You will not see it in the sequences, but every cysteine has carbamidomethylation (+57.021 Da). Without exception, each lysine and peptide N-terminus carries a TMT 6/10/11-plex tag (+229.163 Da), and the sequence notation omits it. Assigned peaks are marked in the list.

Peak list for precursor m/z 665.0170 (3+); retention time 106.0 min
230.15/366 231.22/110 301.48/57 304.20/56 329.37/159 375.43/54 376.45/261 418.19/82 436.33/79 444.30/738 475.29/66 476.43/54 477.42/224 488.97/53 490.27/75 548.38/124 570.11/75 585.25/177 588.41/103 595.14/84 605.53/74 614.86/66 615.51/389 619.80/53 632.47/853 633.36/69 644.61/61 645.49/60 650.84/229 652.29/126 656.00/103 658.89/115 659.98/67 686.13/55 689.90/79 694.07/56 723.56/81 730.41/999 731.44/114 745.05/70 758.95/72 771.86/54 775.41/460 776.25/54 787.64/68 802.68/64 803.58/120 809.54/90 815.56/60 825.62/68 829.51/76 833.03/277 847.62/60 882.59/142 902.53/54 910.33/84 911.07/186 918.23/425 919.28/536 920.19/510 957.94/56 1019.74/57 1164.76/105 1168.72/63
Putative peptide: no reliable match

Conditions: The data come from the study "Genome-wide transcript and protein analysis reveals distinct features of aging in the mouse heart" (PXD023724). Organism: Mus musculus. Conditions of this sample: strain: Diversity Outbred; material: heart; mixed in run: 10 mice of ages 6, 12 and 18 months, both sexes. Proteins were proteolysed with trypsin. Mass spectrometer: Orbitrap Fusion. Fragmentation method: CID. Low-resolution MS/MS; allow 0.5 m/z on fragment masses.